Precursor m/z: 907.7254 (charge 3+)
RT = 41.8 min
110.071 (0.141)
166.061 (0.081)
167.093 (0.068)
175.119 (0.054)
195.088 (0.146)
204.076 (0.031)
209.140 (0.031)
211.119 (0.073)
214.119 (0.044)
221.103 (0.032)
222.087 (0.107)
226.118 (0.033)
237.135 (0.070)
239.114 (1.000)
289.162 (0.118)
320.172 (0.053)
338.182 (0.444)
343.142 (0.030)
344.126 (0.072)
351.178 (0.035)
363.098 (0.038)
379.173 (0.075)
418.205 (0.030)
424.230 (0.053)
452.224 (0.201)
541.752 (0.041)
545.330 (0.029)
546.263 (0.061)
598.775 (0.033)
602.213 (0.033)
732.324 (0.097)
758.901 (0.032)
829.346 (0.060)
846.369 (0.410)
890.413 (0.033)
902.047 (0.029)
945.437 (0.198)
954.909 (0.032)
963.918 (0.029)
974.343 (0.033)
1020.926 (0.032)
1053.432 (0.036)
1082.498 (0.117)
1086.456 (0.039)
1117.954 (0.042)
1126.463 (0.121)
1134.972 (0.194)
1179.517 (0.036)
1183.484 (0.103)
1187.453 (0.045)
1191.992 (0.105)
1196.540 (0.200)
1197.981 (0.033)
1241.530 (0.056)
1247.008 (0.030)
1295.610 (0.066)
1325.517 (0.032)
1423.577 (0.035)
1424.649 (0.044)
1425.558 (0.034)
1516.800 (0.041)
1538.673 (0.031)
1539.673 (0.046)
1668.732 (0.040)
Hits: {"THVNPMDEEENEVNHVNGEQENR via the M+1 peak": "highly likely, 90%"}
Monoisotopic mass: 2719.1528 Da
Intensity explained: 80%
Protein match: WD repeat-containing protein 48 (WDR48, Q8TAF3)
Protein positions: 477-499
Order taken from the database: T1-H2, D7-E9, E10-N11, G18-E19
Identified fragments:
110.071 (0.141) immonium H
166.061 (0.081) unassigned
167.093 (0.068) unassigned
175.119 (0.054) y1
195.088 (0.146) unassigned
204.076 (0.031) unassigned
209.140 (0.031) HV-28 internal
211.119 (0.073) a2
214.119 (0.044) VN internal
221.103 (0.032) b2-18
222.087 (0.107) unassigned
226.118 (0.033) unassigned
237.135 (0.070) HV internal
239.114 (1.000) b2
289.162 (0.118) y2
320.172 (0.053) b3-18
338.182 (0.444) b3
343.142 (0.030) NPM internal
344.126 (0.072) PMD internal
351.178 (0.035) HVN internal
363.098 (0.038) unassigned
379.173 (0.075) unassigned
418.205 (0.030) y3
424.230 (0.053) a4
452.224 (0.201) b4
541.752 (0.041) y9^2
545.330 (0.029) unassigned
546.263 (0.061) y4
598.775 (0.033) y10^2
602.213 (0.033) PMDEE internal
732.324 (0.097) y6
758.901 (0.032) unassigned
829.346 (0.060) y7-17
846.369 (0.410) y7
890.413 (0.033) unassigned
902.047 (0.029) unassigned
945.437 (0.198) y8
954.909 (0.032) y16-17^2
963.918 (0.029) unassigned
974.343 (0.033) unassigned
1020.926 (0.032) y17^2
1053.432 (0.036) b9
1082.498 (0.117) y9
1086.456 (0.039) y18^2
1117.954 (0.042) unassigned
1126.463 (0.121) y19-17^2
1134.972 (0.194) y19^2
1179.517 (0.036) y10-17
1183.484 (0.103) y20-17^2
1187.453 (0.045) unassigned
1191.992 (0.105) y20^2
1196.540 (0.200) y10
1197.981 (0.033) unassigned
1241.530 (0.056) y21^2
1247.008 (0.030) unassigned
1295.610 (0.066) y11
1325.517 (0.032) unassigned
1423.577 (0.035) unassigned
1424.649 (0.044) y12
1425.558 (0.034) b12
1516.800 (0.041) unassigned
1538.673 (0.031) unassigned
1539.673 (0.046) unassigned
1668.732 (0.040) unassigned

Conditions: The sample was taken from Homo sapiens. Experimental condition: clinical group: histologically normal; time: adult; material: ovary; extract: SDS-PAGE gel protein fractionation; method: gel fractionation, LTQ Orbitrap Elite; fraction: 11. The proteins underwent trypsin digestion. Fragmented by HCD.